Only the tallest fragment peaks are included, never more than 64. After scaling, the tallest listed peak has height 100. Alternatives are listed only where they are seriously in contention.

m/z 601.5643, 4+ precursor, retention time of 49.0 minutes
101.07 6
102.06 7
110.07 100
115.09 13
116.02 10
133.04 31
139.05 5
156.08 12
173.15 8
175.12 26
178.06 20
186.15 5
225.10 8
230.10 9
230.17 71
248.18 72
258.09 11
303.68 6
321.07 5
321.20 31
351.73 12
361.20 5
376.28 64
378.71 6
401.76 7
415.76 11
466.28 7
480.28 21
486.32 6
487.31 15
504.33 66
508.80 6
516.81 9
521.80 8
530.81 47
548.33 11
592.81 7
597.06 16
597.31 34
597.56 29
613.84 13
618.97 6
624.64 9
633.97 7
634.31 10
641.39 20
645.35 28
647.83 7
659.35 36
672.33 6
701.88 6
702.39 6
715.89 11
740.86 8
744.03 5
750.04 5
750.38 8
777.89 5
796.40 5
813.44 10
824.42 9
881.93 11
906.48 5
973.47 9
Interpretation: [TMT6plex]-K[TMT6plex]NEETPC[Carbamidomethyl]IC[Carbamidomethyl]GN[Deamidated]HQK[TMT6plex]
How sure: high, 99%
Mods: a TMT 6/10/11-plex tag on the N-terminus, a TMT 6/10/11-plex tag on K1, carbamidomethylation on C7, carbamidomethylation on C9, deamidation on N11 and a TMT 6/10/11-plex tag on K14; Formula: C92[13C]12H170N25[15N]3O32S2; Calculated mass: 2402.2291 Da; Error: -0.4 ppm; Cleavages seen: 10 of 13; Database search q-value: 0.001; From protein: Pregnancy zone protein-like (LOC611458, A0A8P0NTM6); Location: 844-857; Taxon: Canis lupus; Stretches of unproven order: K1-E3, P6-C7
Fragment assignments:
101.07 6 imm(Q)
102.06 7 imm(E)
110.07 100 imm(H)
115.09 13 ?
116.02 10 ?
133.04 31 imm(C(cam))
139.05 5 ?
156.08 12 ?
173.15 8 ?
175.12 26 ?
178.06 20 ?
186.15 5 ?
225.10 8 ?
230.10 9 internal-PC[Carbamidomethyl]-CO
230.17 71 intact tag
248.18 72 ?
258.09 11 internal-PC[Carbamidomethyl]
303.68 6 ?
321.07 5 ?
321.20 31 y3^2
351.73 12 ?
361.20 5 ?
376.28 64 y1
378.71 6 y4^2
401.76 7 ?
415.76 11 b3^2
466.28 7 ?
480.28 21 b4^2
486.32 6 y2-H2O
487.31 15 y2-NH3
504.33 66 y2
508.80 6 ?
516.81 9 ?
521.80 8 b5-H2O^2
530.81 47 b5^2
548.33 11 ?
592.81 7 ?
597.06 16 parent-H2O^4
597.31 34 parent-NH3^4
597.56 29 parent-NH3^4 iso1
613.84 13 ?
618.97 6 ?
624.64 9 ?
633.97 7 b12^3
634.31 10 b12^3 iso1
641.39 20 y3
645.35 28 ?
647.83 7 ?
659.35 36 b7^2
672.33 6 y9^2
701.88 6 ?
702.39 6 ?
715.89 11 b8^2
740.86 8 ?
744.03 5 ?
750.04 5 ?
750.38 8 ?
777.89 5 ?
796.40 5 ?
813.44 10 y5
824.42 9 b10^2
881.93 11 b11^2
906.48 5 ?
973.47 9 y6

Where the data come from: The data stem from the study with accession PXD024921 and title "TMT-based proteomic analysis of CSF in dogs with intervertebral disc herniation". Origin (species): Canis lupus familiaris. The sample: material: cerebrospinal fluid; multiplexed groups: intervertebral disc herniation and healthy control, with pooled internal standard. Peptides were produced with trypsin as the protease. MS instrument: Q Exactive Plus.